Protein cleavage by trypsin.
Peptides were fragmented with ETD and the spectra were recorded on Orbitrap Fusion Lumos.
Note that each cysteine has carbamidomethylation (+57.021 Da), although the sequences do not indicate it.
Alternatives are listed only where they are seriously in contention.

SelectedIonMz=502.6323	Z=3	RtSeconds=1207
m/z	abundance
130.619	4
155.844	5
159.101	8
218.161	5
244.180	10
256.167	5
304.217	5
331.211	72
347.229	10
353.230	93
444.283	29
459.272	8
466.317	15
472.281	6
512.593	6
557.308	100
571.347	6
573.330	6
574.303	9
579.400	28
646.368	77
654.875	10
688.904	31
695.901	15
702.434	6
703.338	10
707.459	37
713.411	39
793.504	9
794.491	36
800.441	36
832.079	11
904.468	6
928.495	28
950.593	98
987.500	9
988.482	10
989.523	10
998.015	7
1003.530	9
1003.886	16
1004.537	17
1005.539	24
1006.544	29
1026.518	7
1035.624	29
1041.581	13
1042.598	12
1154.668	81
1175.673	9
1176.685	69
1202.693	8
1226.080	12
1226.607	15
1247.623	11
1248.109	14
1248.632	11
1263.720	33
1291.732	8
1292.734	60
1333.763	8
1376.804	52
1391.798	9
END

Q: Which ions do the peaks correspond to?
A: 347.229 -> y3, 444.283 -> y4, 573.330 -> y5, 244.180 -> z2, 331.211 -> z3, 557.308 -> z5, 713.411 -> z6, 800.441 -> z7, 928.495 -> z8, 1041.581 -> z9, 1154.668 -> z10, 1291.732 -> z11, 646.368 -> z11^2, 695.901 -> z12^2, 353.230 -> c3, 466.317 -> c4, 579.400 -> c5, 707.459 -> c6, 794.491 -> c7, 950.593 -> c8, 1176.685 -> c10, 1263.720 -> c11, 1376.804 -> c12, 688.904 -> c12^2, 1042.598 -> z9+1, 1292.734 -> z11+1, 1391.798 -> z12+1, 1175.673 -> c10-1

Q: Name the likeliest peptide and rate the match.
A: {"VVHIIQSREPSLK": "99%"}

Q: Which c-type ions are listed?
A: c3, c4, c5, c6, c7, c8, c10, c11 and c12.

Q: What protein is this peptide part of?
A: Bromodomain-containing protein 4 (BRD4, O60885), residues 633 to 645.

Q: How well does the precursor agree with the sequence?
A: The m/z calculates to 502.6315, so the error is +1.7 ppm.

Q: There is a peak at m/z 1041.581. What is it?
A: The ion z9 accounts for m/z 1041.581: the last 9 residues (IQSREPSLK), charge 1+.